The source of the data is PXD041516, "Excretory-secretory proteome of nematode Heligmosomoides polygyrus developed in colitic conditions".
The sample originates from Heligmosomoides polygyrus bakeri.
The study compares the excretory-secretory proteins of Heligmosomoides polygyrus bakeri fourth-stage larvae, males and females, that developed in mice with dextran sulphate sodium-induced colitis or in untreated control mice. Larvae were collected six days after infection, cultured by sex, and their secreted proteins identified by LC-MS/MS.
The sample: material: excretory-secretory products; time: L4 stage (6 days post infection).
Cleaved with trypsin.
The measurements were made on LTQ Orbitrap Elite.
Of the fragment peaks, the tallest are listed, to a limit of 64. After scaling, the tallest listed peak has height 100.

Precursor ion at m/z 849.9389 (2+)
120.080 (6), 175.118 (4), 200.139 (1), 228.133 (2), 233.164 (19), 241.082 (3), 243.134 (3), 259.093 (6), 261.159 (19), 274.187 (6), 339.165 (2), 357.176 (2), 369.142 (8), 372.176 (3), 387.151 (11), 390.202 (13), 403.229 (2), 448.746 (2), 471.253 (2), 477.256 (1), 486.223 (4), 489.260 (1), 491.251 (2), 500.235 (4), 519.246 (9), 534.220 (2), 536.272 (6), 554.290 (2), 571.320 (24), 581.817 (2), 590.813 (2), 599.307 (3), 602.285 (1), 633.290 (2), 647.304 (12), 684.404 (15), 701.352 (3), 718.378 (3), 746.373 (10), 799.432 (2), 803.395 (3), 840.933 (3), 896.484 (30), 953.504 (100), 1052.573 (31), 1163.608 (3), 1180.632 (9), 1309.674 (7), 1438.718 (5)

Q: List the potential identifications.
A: {"FLEEQVGPDLPAEVR": "99%"}

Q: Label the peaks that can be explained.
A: 175.12 [y1], 274.19 [y2], 403.23 [y3], 571.32 [y5], 684.40 [y6], 799.43 [y7], 896.48 [y8], 448.75 [y8(2+)], 953.50 [y9], 477.26 [y9(2+)], 1052.57 [y10], 1180.63 [y11], 1309.67 [y12], 1438.72 [y13], 261.16 [b2], 390.20 [b3], 519.25 [b4], 647.30 [b5], 746.37 [b6], 803.40 [b7], 554.29 [y5-17], 1163.61 [y11-17], 581.82 [y11-18(2+)], 233.16 [a2], 491.25 [a4], 718.38 [a6], 840.93 [parent-18(2+)], 200.14 [int QV-28], 228.13 [int QV], 241.08 [int EE-18], 243.13 [int LE], 259.09 [int EE], 339.17 [int EQV-18], 357.18 [int EQV], 369.14 [int EEQ-18], 372.18 [int LEE], 387.15 [int EEQ], 500.24 [int LEEQ], 120.08 [F immonium]

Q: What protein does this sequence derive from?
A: Phosphoenolpyruvate carboxykinase [GTP] (A0A183FUW9), residues 590 to 604; the same sequence is also encoded elsewhere (other genes: 3).

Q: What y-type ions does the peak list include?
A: y1, y2, y3, y5, y6, y7, y8, y9, y10, y11, y12 and y13.

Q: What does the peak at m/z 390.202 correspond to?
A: It is b3 at m/z 390.202: the first 3 residues (FLE), charge 1+.